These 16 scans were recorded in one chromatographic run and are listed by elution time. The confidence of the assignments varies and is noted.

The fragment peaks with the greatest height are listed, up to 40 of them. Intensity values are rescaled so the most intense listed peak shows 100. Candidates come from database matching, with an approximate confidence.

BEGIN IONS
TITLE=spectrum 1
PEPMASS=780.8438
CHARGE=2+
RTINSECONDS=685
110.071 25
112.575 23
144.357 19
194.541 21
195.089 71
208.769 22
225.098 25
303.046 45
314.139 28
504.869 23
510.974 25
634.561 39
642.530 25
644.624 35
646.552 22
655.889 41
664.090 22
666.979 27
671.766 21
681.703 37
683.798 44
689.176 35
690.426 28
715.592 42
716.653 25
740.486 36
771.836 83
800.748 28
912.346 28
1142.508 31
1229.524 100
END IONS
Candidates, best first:
1. HGHSGYGQ(+0.98)STQTGSR | 0.45
2. HGHSGYGQSTQ(+0.98)TGSR | 0.25
3. another sequence or form | 0.30
The doubt is over which residue is modified.
Precursor neutral mass: 1559.673 Da
Peak identities (top candidate):
110.071 → imm H
195.089 → b2
314.139 → b3-H2O
683.798 → y13^2+
771.836 → precursor-H2O^2+
912.346 → b9
1142.508 → y11
1229.524 → y12

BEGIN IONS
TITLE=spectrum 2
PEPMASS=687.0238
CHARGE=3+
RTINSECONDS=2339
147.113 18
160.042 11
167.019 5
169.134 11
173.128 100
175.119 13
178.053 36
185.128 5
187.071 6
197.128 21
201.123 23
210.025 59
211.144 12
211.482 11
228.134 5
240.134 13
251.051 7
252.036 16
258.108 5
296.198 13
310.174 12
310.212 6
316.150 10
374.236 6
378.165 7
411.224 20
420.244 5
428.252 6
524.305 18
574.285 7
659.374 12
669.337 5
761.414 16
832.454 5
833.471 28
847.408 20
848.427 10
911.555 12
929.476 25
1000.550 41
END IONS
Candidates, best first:
1. TVDAATQDQKPAAPMISSVK as its M+1 isotope | 0.90
Matched intensity: 40%
Precursor neutral mass: 2058.050 Da (M+1 peak)
Peak identities:
147.113 → y1
173.128 → a2
201.123 → b2
240.134 → PAA internal
258.108 → DAA internal
316.150 → b3
420.244 → y4
761.414 → y7
832.454 → y8
929.476 → y18^2+
1000.550 → y10

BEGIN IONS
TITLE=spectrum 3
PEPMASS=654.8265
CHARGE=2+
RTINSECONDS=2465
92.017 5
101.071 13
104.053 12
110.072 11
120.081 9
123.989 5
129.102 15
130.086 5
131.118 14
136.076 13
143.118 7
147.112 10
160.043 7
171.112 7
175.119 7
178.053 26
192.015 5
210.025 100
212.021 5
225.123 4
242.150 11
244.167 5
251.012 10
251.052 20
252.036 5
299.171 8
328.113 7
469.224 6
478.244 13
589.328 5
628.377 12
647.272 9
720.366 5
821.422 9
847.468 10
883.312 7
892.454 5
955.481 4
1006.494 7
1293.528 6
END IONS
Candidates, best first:
1. IGMNATMNSGAIK as its M+1 isotope | 0.99
Matched intensity: 21%
Precursor neutral mass: 1307.638 Da (M+1 peak)
Peak identities:
104.053 → imm M
129.102 → y1-H2O
130.086 → y1-NH3
143.118 → a2
147.112 → y1
171.112 → b2
469.224 → b5-H2O
589.328 → y6
720.366 → y7
821.422 → y8
892.454 → y9
1006.494 → y10

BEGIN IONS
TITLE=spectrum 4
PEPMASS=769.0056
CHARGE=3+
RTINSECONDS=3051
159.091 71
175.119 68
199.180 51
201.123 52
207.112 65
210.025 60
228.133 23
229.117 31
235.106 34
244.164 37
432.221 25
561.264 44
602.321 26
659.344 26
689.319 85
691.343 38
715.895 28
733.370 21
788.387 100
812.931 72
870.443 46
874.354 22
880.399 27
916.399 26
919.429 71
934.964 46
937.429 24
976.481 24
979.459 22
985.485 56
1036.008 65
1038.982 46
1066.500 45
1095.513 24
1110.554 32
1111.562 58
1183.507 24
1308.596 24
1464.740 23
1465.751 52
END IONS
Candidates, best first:
1. IGEVHDGGATMDWM(+15.99)VQEQER as its M+1 isotope | 0.60
2. IGEVHDGGATM(+15.99)DWMVQEQER as its M+1 isotope | 0.25
3. another sequence or form | 0.15
The doubt is over which residue is modified.
Precursor neutral mass: 2303.995 Da (M+1 peak)
Peak identities (top candidate):
159.091 → imm W
175.119 → y1
432.221 → y3
561.264 → y4
689.319 → y5
788.387 → y6
919.429 → b10-H2O
937.429 → b10
1183.507 → b12

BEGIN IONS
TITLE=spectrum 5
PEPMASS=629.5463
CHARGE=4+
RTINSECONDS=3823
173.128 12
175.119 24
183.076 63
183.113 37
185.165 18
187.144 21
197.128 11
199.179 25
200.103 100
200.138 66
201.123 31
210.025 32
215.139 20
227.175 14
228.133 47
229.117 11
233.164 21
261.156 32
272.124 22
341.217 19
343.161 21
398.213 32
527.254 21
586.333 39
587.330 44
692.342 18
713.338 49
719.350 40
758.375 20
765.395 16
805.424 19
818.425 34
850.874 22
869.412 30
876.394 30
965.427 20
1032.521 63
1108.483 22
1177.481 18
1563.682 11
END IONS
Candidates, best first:
1. AQVN(+0.98)GITQHLC(+57.02)LDDAYWEHNK as its M+2 isotope | 0.85
2. AQVNGITQHLC(+57.02)LDDAYWEHNK as its M+3 isotope | 0.05
Either deamidation, or the instrument picked a heavier isotope.
Matched intensity: 37%
Precursor neutral mass: 2514.156 Da (M+2 peak)
Peak identities (top candidate):
183.076 → b2-NH3
200.103 → b2
261.156 → y2
272.124 → VN(+0.98)G internal
343.161 → QVN(+0.98) internal
398.213 → y3
527.254 → y4
713.338 → y5
850.874 → y13^2+
876.394 → y6
965.427 → y15^2+
1177.481 → y9
1563.682 → y12

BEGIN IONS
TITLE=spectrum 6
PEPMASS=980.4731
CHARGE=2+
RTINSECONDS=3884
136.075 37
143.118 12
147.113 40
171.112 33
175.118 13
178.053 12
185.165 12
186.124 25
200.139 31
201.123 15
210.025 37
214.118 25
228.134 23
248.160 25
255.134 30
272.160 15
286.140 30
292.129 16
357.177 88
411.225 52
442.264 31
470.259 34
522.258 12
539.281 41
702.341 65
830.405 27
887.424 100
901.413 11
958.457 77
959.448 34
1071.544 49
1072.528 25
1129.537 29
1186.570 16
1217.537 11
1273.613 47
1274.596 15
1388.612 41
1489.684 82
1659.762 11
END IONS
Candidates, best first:
1. ADIGLTDSDLAGQYQYTK as its M+1 isotope | 0.99
Matched intensity: 78%
Precursor neutral mass: 1958.932 Da (M+1 peak)
Peak identities:
136.075 → imm Y
143.118 → IG-CO internal
147.113 → y1
171.112 → IG internal
248.160 → y2
272.160 → a3
286.140 → DIG internal
292.129 → QY internal
357.177 → b4
411.225 → y3
442.264 → a5
470.259 → b5
522.258 → y4-NH3
539.281 → y4
702.341 → y5
830.405 → y6
887.424 → y7
958.457 → y8
1071.544 → y9
1072.528 → b11
1129.537 → b12
1186.570 → y10
1273.613 → y11
1388.612 → y12
1489.684 → y13
1659.762 → y15

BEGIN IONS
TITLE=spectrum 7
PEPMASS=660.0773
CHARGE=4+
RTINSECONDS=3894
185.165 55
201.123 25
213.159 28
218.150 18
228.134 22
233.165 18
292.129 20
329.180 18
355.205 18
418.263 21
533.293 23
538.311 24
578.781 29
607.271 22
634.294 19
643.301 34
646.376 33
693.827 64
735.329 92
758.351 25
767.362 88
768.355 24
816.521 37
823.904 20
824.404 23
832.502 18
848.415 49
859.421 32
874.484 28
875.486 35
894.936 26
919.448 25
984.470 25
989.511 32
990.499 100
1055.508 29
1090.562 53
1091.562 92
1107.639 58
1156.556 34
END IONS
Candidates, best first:
1. KEGYEQIAAIFTETADQEKEHAK as its M+1 isotope | 0.99
Matched intensity: 56%
Precursor neutral mass: 2636.280 Da (M+1 peak)
Peak identities:
201.123 → y2-NH3
218.150 → y2
355.205 → y3
578.781 → y10^2+
607.271 → b5
634.294 → y11-H2O^2+
643.301 → y11^2+
693.827 → y12^2+
735.329 → b6
758.351 → y13-H2O^2+
767.362 → y13^2+
823.904 → y14^2+
824.404 → y14^2+ isotope
848.415 → b7
859.421 → y15^2+
894.936 → y16^2+
919.448 → b8
984.470 → y8
990.499 → b9
1055.508 → y9
1156.556 → y10

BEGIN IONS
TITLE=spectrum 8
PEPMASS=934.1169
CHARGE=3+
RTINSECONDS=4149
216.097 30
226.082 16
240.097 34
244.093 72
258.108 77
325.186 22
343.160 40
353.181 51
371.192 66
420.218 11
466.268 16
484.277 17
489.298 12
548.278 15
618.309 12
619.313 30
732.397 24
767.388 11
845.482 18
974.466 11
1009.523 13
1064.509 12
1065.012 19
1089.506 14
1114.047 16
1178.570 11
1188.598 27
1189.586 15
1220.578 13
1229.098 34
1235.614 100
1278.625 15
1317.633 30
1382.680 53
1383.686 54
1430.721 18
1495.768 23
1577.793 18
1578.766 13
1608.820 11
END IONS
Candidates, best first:
1. NEVTEVNNANHFIEGGNDLLAQSTGR as its M+1 isotope | 0.99
Matched intensity: 43%
Precursor neutral mass: 2799.329 Da (M+1 peak)
Peak identities:
216.097 → a2
226.082 → b2-H2O
244.093 → b2
343.160 → b3
420.218 → y4
548.278 → y5
619.313 → y6
732.397 → y7
845.482 → y8
1064.509 → y20^2+
1065.012 → y20^2+ isotope
1114.047 → y21^2+
1178.570 → y22^2+
1188.598 → y12
1220.578 → y23-NH3^2+
1229.098 → y23^2+
1278.625 → y24^2+
1317.633 → y13
1430.721 → y14
1577.793 → y15

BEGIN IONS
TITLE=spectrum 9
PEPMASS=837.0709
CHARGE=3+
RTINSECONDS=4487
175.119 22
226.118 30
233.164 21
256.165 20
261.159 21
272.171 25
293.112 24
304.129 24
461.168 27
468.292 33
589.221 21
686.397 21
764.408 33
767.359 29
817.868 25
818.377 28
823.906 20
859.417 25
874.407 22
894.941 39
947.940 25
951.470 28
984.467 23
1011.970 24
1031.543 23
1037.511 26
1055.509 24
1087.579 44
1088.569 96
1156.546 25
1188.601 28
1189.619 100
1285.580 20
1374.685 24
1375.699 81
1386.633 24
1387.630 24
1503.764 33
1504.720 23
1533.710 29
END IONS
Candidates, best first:
1. EGYEQIAAIFTETADQEKEHAK as its M+1 isotope | 0.90
Matched intensity: 33%
Precursor neutral mass: 2508.191 Da (M+1 peak)
Peak identities:
256.165 → IAA internal
461.168 → b4-H2O
589.221 → b5-H2O
767.359 → y13^2+
823.906 → y14^2+
859.417 → y15^2+
894.941 → y16^2+
951.470 → y17^2+
984.467 → y8
1037.511 → y9-H2O
1055.509 → y9
1156.546 → y10
1285.580 → y11
1386.633 → y12
1387.630 → y12 isotope
1533.710 → y13

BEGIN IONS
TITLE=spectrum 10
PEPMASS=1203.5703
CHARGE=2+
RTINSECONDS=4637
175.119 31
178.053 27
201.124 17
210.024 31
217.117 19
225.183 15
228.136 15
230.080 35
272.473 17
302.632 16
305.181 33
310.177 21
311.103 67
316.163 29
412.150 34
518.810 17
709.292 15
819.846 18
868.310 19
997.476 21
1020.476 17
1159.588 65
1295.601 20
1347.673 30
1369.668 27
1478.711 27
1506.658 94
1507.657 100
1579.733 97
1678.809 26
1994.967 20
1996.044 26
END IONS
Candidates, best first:
1. YM(+15.99)TPAFVTMTSPC(+57.02)HFTLVTGK as its M+1 isotope | 0.90
Matched intensity: 42%
Precursor neutral mass: 2405.126 Da (M+1 peak)
Peak identities:
305.181 → y3
311.103 → b2
316.163 → PAF internal
412.150 → b3
709.292 → b6-H2O
997.476 → y18^2+
1159.588 → y10
1347.673 → y12
1478.711 → y13
1579.733 → y14
1678.809 → y15

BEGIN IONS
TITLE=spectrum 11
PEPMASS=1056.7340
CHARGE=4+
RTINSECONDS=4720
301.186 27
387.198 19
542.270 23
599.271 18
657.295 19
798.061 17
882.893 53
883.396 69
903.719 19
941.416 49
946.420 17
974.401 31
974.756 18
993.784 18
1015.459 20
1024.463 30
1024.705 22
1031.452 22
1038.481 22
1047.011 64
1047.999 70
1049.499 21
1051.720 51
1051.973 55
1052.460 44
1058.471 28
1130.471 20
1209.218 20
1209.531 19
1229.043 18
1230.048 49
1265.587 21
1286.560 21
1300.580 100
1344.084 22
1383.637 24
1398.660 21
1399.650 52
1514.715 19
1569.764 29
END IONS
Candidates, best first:
1. ETRPDLGLGIC(+57.02)GEHGGDPSSVEFC(+57.02)HNVGLDYVSC(+57.02)SPFR as its M+3 isotope | 0.60
2. another sequence or form | 0.40
Precursor neutral mass: 4222.907 Da (M+3 peak)
Peak identities:
387.198 → b3
599.271 → b5
882.893 → b17^2+
883.396 → b17^2+ isotope
941.416 → b26^3+
1015.459 → y8
1051.720 → precursor-NH3^4+
1051.973 → precursor-NH3^4+ isotope
1130.471 → y9
1229.043 → y21^2+
1286.560 → y22^2+
1300.580 → y11
1398.660 → b13
1399.650 → y12

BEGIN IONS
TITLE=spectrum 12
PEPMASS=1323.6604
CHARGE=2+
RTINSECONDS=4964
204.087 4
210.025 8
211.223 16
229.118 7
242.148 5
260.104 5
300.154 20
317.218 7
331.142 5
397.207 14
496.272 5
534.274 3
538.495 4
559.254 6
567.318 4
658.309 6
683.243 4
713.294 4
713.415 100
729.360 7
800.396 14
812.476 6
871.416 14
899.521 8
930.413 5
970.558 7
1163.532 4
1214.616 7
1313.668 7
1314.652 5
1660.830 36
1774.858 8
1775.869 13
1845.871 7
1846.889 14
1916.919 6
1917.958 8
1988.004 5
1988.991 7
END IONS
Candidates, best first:
1. DIAMQVAAAN(+0.98)PSYVDEASVPAEVVAK | 0.80
2. DIAMQVAAANPSYVDEASVPAEVVAK as its M+1 isotope | 0.10
Either deamidation, or the instrument picked a heavier isotope.
Precursor neutral mass: 2645.306 Da
Peak identities (top candidate):
229.118 → b2
242.148 → VAA internal
260.104 → MQ internal
300.154 → b3
317.218 → y3
331.142 → AMQ internal
397.207 → VPAE internal
496.272 → PAEVV internal
559.254 → b5
713.415 → y7
729.360 → b7
800.396 → b8
812.476 → y8
899.521 → y9
970.558 → y10
1214.616 → y12
1314.652 → precursor-H2O^2+
1660.830 → y16
1775.869 → y17
1846.889 → y18
1917.958 → y19
1988.991 → y20

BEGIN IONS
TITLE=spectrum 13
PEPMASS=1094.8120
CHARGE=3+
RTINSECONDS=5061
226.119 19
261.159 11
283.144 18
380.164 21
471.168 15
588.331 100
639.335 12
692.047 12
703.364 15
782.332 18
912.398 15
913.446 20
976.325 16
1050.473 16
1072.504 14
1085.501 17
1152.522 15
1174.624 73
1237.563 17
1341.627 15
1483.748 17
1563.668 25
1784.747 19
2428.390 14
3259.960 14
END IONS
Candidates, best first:
1. YFC(+57.02)LENAPQFLDGYPNDGSC(+57.02)MVDPDTKK as its M+1 isotope | 0.45
2. YFC(+57.02)LEN(+0.98)APQFLDGYPNDGSC(+57.02)MVDPDTKK | 0.10
3. another sequence or form | 0.45
Either deamidation, or the instrument picked a heavier isotope.
Precursor neutral mass: 3281.414 Da (M+1 peak)
Peak identities (top candidate):
283.144 → a2
471.168 → b3
588.331 → y5
703.364 → y6
782.332 → y14^2+
1237.563 → y11
1563.668 → y14

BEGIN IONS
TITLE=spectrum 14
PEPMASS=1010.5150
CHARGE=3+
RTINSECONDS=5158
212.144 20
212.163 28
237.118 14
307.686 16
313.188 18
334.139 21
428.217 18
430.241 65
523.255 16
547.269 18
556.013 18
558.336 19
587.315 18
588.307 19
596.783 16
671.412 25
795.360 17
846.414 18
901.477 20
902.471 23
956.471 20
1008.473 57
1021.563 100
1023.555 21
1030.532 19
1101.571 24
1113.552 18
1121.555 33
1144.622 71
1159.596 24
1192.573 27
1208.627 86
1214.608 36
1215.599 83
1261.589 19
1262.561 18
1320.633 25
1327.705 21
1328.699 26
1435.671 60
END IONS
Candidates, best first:
1. NPIHVTDC(+57.02)ALAGADIATVPYNVIVQM(+15.99)TK as its M+2 isotope | 0.90
Matched intensity: 31%
Precursor neutral mass: 3028.523 Da (M+2 peak)
Peak identities:
313.188 → ALAG internal
523.255 → y4
587.315 → PYNVI internal
596.783 → b11^2+
671.412 → y6-CH4SO
1008.473 → b9
1121.555 → b10
1192.573 → b11
1208.627 → y10
1320.633 → b13
1435.671 → b14

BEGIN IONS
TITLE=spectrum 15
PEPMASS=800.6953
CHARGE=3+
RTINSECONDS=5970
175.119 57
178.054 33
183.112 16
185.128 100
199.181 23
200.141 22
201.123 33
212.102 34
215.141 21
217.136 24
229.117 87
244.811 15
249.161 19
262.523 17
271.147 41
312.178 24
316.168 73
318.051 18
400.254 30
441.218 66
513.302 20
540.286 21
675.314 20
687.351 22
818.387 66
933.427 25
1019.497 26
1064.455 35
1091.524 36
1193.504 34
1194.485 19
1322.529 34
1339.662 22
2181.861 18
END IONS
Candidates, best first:
1. IAMLLDEGSFEEMDMFVEHR as its M+1 isotope | 0.99
Matched intensity: 59%
Precursor neutral mass: 2399.064 Da (M+1 peak)
Peak identities:
175.119 → y1
185.128 → b2
201.123 → LD-CO internal
229.117 → LD internal
312.178 → y2
316.168 → b3
441.218 → y3
540.286 → y4
687.351 → y5
818.387 → y6
933.427 → y7
1064.455 → y8
1193.504 → y9
1322.529 → y10

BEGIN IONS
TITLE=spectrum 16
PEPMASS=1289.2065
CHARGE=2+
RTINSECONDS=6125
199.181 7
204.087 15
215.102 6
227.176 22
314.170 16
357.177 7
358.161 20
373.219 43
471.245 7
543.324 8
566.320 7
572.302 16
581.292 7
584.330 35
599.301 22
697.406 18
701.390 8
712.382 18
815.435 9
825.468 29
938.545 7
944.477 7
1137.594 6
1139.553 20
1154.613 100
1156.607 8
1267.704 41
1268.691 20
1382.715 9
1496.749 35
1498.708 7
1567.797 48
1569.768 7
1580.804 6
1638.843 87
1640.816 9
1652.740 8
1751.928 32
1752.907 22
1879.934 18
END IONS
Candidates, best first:
1. LIIEDLQIAANDLPIENASGLPTR as its M+1 isotope | 0.99
Matched intensity: 72%
Precursor neutral mass: 2576.398 Da (M+1 peak)
Peak identities:
199.181 → a2
227.176 → b2
357.177 → DLQ internal
358.161 → IED internal
373.219 → y3
471.245 → IIED internal
543.324 → y5
566.320 → b5-H2O
584.330 → b5
697.406 → b6
701.390 → y7
815.435 → y8
825.468 → b7
938.545 → b8
944.477 → y9
1137.594 → y11-NH3
1154.613 → y11
1267.704 → y12
1382.715 → y13
1496.749 → y14
1567.797 → y15
1638.843 → y16
1751.928 → y17

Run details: Proteins co-extracted from frozen feces (Qiagen AllPrep, APP buffer precipitation); 1 µg run into one SDS gel band, in-gel reduction, alkylation and trypsin digestion; nanoLC-MS/MS with a 120 min gradient on a Q Exactive HF, data-dependent top-10. The sample: organism: human gut metagenome; material: feces; clinical group: healthy; extract: protein fraction from sequential DNA/RNA/protein extraction, in-gel tryptic digest. Enzymatic digestion was performed using trypsin. The experiment used Q Exactive HF as its mass spectrometer.